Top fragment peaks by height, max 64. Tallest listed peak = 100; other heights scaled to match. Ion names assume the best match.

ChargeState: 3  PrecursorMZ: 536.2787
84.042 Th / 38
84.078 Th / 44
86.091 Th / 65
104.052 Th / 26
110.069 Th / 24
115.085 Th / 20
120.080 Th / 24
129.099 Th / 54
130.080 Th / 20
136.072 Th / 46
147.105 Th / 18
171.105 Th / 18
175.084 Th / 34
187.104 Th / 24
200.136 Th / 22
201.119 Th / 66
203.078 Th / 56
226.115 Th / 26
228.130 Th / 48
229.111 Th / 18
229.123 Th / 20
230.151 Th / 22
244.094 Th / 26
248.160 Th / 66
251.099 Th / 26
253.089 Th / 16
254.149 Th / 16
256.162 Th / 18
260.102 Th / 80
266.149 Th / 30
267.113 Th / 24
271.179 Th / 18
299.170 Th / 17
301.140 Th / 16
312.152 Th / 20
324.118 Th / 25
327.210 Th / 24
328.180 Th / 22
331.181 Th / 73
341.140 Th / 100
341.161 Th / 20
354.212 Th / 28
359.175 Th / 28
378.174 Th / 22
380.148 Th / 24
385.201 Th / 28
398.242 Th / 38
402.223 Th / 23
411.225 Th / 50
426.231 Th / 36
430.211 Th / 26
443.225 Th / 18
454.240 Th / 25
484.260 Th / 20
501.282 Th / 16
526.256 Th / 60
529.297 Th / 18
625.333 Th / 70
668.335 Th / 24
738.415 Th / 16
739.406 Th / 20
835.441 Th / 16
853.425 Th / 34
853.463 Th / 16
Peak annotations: 248.160 -> y2 +TK, 411.225 -> y3 +Y, 526.256 -> y4 +D, 625.333 -> y5 +V, 738.415 -> y6 +I, 853.425 -> y7 +D, 203.078 -> b2 +MA, 260.102 -> b3 +G, 359.175 -> b4 +V, 529.297 -> b6 +VA, 129.099 -> y1-H2O, 230.151 -> y2-H2O, 835.441 -> y7-H2O, 341.161 -> b4-H2O, 175.084 -> a2, 331.181 -> a4, 501.282 -> a6, 256.162 -> int GVV, 341.140 -> int PQD, 380.148 -> int DYT, 668.335 -> int PQDIVD, 84.042 -> Imm-Q-NH3, 84.078 -> Imm-K-NH3, 104.052 -> Imm-M
Matches: {"MAGVVAPQDIVDYTK": 0.99}
PTMs: none | Theoretical neutral mass: 1605.8072 Da | Precursor mass error: +4.4 ppm | Explained intensity: 49% | Bond coverage: 10 of 14 | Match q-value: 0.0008 | Measured neutral mass: 1605.814 Da | Stretches of unproven order: M1-A2, V5-A6, P7-Q8, T14-K15

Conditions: Recorded for this sample: organism: Helicobacter pylori. Proteins were digested with trypsin.